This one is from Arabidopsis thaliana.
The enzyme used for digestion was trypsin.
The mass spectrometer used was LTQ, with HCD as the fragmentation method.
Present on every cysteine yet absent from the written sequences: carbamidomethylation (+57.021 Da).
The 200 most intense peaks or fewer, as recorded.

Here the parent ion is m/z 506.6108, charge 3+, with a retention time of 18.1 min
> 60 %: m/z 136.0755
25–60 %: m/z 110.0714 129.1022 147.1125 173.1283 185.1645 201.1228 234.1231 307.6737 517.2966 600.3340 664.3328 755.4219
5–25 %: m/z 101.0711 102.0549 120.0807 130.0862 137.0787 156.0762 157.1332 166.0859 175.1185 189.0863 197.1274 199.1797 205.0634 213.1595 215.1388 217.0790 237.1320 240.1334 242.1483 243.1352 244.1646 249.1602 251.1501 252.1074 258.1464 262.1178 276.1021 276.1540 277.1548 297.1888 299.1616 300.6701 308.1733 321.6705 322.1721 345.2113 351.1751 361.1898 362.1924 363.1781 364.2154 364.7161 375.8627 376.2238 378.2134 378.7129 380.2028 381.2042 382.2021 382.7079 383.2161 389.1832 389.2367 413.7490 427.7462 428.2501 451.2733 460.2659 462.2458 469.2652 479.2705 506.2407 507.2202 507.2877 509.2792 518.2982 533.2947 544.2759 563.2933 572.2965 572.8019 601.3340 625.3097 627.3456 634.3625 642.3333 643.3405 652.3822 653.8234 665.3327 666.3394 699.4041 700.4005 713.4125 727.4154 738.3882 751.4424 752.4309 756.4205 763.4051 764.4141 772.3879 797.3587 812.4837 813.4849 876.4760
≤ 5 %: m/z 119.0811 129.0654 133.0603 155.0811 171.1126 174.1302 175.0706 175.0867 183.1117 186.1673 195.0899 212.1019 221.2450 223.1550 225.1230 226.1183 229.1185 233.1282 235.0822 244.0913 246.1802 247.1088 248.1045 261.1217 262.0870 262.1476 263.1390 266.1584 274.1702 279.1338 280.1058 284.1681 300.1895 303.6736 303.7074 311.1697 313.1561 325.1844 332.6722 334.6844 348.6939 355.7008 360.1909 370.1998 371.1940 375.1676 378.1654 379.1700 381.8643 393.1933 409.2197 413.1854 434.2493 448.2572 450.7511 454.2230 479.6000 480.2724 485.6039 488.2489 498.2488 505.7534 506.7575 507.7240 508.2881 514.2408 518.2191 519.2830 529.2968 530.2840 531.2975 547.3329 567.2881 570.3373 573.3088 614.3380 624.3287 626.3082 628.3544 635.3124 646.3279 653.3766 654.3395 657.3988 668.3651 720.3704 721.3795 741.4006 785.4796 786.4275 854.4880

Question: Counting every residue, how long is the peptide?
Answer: Length: 13 residues.

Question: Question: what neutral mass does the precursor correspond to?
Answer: 1516.811 Da, which is the difference m/z − 1.00728 multiplied by 3.

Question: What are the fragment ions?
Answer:
147.1125 y1 +K
276.1540 y2 +E
389.2367 y3 +I
517.2966 y5 +GA
664.3328 y6 +M[+15.9949]
332.6722 y6++
763.4051 y7 +V
382.2021 y7++
876.4760 y8 +L
380.2028 b3 +KNH
479.2705 b4 +V
642.3333 b5 +Y
321.6705 b5++
755.4219 b6 +L
378.2134 b6++
854.4880 b7 +V
427.7462 b7++
129.1022 y1-H2O
130.0862 y1-NH3
258.1464 y2-H2O
600.3340 y6-CH4SO
646.3279 y6-H2O
300.6701 y6-CH4SO++
699.4041 y7-CH4SO
812.4837 y8-CH4SO
226.1183 b2-NH3
363.1781 b3-NH3
462.2458 b4-NH3
624.3287 b5-H2O
625.3097 b5-NH3
313.1561 b5-NH3++
738.3882 b6-NH3
451.2733 a4
614.3380 a5
242.1483 internal GAI
276.1021 internal M[+15.9949]GA
351.1751 internal NHV
360.1909 internal LVM[+15.9949]
371.1940 internal GAIE
375.1676 internal VM[+15.9949]GA
376.2238 internal VYL
389.1832 internal M[+15.9949]GAI
514.2408 internal NHVY
102.0549 immonium E
110.0714 immonium H
136.0755 immonium Y
137.0787 immonium Y M+1
277.1548 y2 M+1
322.1721 b5++ M+1
378.7129 b6++ M+1
381.2042 b3 M+1
480.2724 b4 M+1
518.2982 y5 M+1
601.3340 y6-CH4SO M+1
626.3082 b5-NH3 M+1
643.3405 b5 M+1
665.3327 y6 M+1
666.3394 y6 M+2
756.4205 b6 M+1
764.4141 y7 M+1
813.4849 y8-CH4SO M+1

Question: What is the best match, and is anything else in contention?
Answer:
  KNHVYLVM[+15.9949]GAIEK, confident

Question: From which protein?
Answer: Nitrilase 1 (NIT1, P32961), residues 116 to 128 (shared; other genes: 2).